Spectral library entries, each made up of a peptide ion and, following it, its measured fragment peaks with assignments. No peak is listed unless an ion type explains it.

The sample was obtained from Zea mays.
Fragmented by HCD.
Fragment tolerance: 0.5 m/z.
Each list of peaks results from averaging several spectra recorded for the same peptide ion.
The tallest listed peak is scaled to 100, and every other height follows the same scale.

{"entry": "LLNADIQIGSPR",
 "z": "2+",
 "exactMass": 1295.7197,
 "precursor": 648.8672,
 "masses": [158.1, 175.1, 199.3, 227.2, 254.2, 255.1, 272.2, 341.3, 359.2, 412.3, 416.3, 417.4, 510.3, 527.3, 529.4, 530.4, 639.5, 640.5, 657.5, 658.4, 770.6, 771.6, 885.6, 886.6, 956.6, 957.6, 1025.6, 1053.6, 1054.6, 1070.6, 1071.6, 1183.7],
 "heights": [9, 6, 65, 30, 5, 8, 17, 17, 11, 5, 42, 7, 7, 11, 31, 5, 7, 11, 55, 13, 56, 12, 63, 18, 43, 11, 4, 13, 4, 100, 31, 6],
 "annotation": ["y1-17", "y1", "a2", "b2", "y2-18", "y2-17", "y2", "b3", "y3", "b4", "y4", "y4+i", "b5-17", "b5", "y5", "y5+i", "y6-18", "b6", "y6", "y6+i", "y7", "y7+i", "y8", "y8+i", "y9", "y9+i", "b10", "y10-17", "y10-17+i", "y10", "y10+i", "y11"]}
Probability: 0.99